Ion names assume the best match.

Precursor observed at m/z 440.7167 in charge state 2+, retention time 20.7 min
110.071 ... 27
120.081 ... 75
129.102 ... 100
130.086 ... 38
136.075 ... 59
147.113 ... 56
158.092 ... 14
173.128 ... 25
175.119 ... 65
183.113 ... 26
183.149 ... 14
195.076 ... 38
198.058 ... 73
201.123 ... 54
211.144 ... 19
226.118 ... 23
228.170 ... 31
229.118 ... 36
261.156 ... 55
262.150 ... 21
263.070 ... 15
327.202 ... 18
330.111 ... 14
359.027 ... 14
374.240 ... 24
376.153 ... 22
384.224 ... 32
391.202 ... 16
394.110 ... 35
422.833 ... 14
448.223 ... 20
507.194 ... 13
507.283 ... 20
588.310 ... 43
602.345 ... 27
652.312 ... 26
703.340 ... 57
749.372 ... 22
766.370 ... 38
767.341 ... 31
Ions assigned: y1 147.113, y2 261.156, y3 374.240, y5 602.345, b3 394.110, b4 507.194, y1-H2O 129.102, y1-NH3 130.086, b3-CH4SO 330.111
Proposed sequence: M[Oxidation]MDLINK, low, 55%; alternatively MM[Oxidation]DLINK, low, 45%
Localization is not certain.

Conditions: Digestion enzyme: trypsin. Setup: Q Exactive, HCD.